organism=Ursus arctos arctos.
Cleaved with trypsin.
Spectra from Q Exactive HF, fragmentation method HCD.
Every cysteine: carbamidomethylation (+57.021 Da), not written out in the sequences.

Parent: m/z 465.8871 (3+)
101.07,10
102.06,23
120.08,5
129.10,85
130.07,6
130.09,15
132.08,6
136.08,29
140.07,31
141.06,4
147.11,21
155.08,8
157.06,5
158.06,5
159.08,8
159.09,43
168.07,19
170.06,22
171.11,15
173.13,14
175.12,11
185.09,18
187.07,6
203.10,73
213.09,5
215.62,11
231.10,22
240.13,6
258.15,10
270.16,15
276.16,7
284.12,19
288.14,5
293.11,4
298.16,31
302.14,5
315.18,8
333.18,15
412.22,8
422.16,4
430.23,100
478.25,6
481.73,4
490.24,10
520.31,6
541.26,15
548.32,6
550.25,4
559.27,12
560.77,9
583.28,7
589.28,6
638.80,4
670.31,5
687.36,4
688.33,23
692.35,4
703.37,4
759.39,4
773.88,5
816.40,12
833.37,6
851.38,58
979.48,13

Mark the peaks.
147.11  y1+ +K
276.16  y2+ +E
333.18  y3+ +G
430.23  y4+ +P
215.62  y4++
559.27  y5+ +E
851.38  y7+ +YE
979.48  y8+ +K
490.24  y8++
583.28  y9++ +W
231.10  b2+ +TE
129.10  y1-H2O+
130.09  y1-NH3+
258.15  y2-H2O+
412.22  y4-H2O+
541.26  y5-H2O+
670.31  y6-H2O+
833.37  y7-H2O+
481.73  y8-NH3++
638.80  y10-H2O++
213.09  b2-H2O+
203.10  a2+
155.08  internal-PG
159.08  internal-GE-CO
187.07  internal-GE
284.12  internal-EPG
293.11  internal-YE
315.18  internal-WK
422.16  internal-YEE
478.25  internal-WKY
550.25  internal-KYEE
102.06  Imm-E
136.08  Imm-Y
159.09  Imm-W

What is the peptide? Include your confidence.
TEWKYEEPGEK (99%)

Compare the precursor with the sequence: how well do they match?
Referenced to the computed m/z of 465.8857, the error is +2.9 ppm.